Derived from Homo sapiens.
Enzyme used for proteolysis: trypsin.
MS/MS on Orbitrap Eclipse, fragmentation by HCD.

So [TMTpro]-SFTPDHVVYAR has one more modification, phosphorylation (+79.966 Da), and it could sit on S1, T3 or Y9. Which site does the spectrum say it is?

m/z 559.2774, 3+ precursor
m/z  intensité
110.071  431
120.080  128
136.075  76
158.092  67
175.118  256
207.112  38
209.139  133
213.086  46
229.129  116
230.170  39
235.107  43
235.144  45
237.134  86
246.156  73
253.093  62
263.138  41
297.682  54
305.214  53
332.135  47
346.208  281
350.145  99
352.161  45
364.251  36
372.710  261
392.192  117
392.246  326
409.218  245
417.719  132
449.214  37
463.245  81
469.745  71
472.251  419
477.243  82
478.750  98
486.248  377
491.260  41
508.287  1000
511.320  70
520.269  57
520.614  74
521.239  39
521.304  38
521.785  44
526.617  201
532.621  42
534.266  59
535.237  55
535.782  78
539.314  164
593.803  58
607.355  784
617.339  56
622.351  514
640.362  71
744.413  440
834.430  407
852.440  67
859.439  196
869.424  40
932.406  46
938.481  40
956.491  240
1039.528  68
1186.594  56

The position is T3, as in [TMTpro]-SFT[Phospho]PDHVVYAR. There is a fit between b1 at 392.246 and b2 at 539.314 and T3, and none between b1 at 392.246 and b2 at 539.314 and S1. The signal assigned to y4 at 508.287, y5 at 607.355 and y6 at 744.413 is compatible with T3 and not with Y9.

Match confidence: 0.99
Peak assignments:
* 110.071 = imm. H
* 120.080 = imm. F
* 136.075 = imm. Y
* 158.092 = y1-NH3
* 175.118 = y1
* 207.112 = int(YA-CO)
* 209.139 = int(HV-CO)
* 213.086 = int(PD)
* 229.129 = y2-NH3
* 235.107 = int(YA)
* 235.144 = int(VY-CO)
* 237.134 = int(HV)
* 246.156 = y2
* 253.093 = int(DH)
* 263.138 = int(VY)
* 305.214 = tag ion
* 350.145 = int(PDH)
* 352.161 = int(DHV)
* 364.251 = a1
* 372.710 = y6^2
* 392.192 = y3-NH3
* 392.246 = b1
* 409.218 = y3
* 449.214 = int(PDHV)
* 469.745 = y8-H2O^2
* 478.750 = y8^2
* 486.248 = b6-H3PO4^2
* 491.260 = y4-NH3
* 508.287 = y4
* 511.320 = a2
* 520.269 = y9-H3PO4^2
* 521.304 = b2-H2O
* 526.617 = parent-H3PO4^3
* 535.237 = b6^2
* 535.782 = b7-H3PO4^2
* 539.314 = b2
* 593.803 = y10-H3PO4^2
* 607.355 = y5
* 622.351 = b3-H3PO4
* 744.413 = y6
* 834.430 = b5-H3PO4
* 859.439 = y7
* 932.406 = b5
* 938.481 = y8-H2O
* 956.491 = y8
* 1039.528 = y9-H3PO4
* 1186.594 = y10-H3PO4